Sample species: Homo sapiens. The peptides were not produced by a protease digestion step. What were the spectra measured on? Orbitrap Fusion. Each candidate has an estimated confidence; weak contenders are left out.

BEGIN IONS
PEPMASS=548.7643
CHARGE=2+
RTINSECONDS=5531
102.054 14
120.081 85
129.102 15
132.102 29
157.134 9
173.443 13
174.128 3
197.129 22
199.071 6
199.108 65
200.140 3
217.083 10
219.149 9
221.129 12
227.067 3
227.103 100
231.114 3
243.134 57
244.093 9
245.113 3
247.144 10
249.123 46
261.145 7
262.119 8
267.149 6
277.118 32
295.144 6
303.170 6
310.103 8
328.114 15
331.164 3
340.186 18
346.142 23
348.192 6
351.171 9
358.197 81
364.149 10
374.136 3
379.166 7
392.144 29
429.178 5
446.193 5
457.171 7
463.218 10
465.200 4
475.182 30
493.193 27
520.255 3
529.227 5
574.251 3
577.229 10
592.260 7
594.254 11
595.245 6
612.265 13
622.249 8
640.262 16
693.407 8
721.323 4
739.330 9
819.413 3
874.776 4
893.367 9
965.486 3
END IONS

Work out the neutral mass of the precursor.
1095.514 Da [(m/z − 1.00728) × 2].

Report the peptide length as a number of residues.
The peptide is 9 residues long.

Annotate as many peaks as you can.
y1 +I 132.102, y2 +E 261.145, y3 +P 358.197, b2 +FE 277.118, b3 +D 392.144, b4 +T 493.193, b5 +F 640.262, b6 +V 739.330, y2-H2O 243.134, y3-H2O 340.186, b3-H2O 374.136, b4-H2O 475.182, b5-H2O 622.249, b6-H2O 721.323, a2 249.123, a3 364.149, a4 465.200, a5 612.265, int(VP) 197.129, int(DT-H2O) 199.071, int(PE-CO) 199.108, int(DT) 217.083, int(FV-CO) 219.149, int(PE) 227.103, int(FV) 247.144, int(TFV) 348.192, int(DTFV) 463.218, imm. E 102.054, imm. F 120.081

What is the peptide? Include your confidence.
FEDTFVPEI [0.99]

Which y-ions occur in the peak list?
y1, y2 and y3.

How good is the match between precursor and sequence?
With a calculated m/z of 548.7635, the error comes to +1.5 ppm.

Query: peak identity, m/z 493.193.
The ion at m/z 493.193 is b4, corresponding to the first 4 residues (FEDT), charge 1+.